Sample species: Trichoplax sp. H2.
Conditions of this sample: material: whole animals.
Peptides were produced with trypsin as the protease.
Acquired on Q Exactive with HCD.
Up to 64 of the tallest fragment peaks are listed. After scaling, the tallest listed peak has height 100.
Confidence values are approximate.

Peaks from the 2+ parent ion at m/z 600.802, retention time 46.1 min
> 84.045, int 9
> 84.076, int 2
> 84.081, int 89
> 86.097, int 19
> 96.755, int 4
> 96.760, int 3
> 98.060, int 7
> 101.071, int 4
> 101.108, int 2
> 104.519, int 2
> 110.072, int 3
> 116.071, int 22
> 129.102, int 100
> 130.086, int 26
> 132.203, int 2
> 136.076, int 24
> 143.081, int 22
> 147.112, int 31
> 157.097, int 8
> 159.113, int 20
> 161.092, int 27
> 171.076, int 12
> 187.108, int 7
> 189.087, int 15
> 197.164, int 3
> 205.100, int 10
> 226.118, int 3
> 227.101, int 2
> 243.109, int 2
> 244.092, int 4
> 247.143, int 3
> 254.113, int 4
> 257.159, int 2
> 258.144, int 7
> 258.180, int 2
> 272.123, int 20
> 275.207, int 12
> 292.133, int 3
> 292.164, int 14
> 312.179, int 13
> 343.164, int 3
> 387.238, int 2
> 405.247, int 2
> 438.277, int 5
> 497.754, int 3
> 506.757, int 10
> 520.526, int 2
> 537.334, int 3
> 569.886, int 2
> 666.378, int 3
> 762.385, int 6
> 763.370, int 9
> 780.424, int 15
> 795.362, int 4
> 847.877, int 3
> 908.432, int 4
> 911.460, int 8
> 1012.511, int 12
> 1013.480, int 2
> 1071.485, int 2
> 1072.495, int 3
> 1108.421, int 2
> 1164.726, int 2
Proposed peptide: STTMNEVYKK
Reliability: 99%
Modified residues: none | Theoretical neutral mass: 1199.5856 Da | Bond coverage: 8 of 9 | Protein match: Rab GDP dissociation inhibitor (TRIADDRAFT_35792, B3RUT3) | Position in protein: 164-173 | Residues the ladder does not order: S1-T2
Identified fragments:
y1-H2O	129.102
immonium K-NH3	84.081
y1	147.112
a2	161.092
y1-NH3	130.086
immonium Y	136.076
b3-H2O	272.123
b2	189.087
y6	780.424
y8	1012.511
y2	275.207
b2-H2O	171.076
y8++	506.757
immonium E-H2O	84.045
y7	911.460
y3	438.277
y8-H2O++	497.754
y4	537.334
y5	666.378
y2-NH3	258.180
immonium K	101.108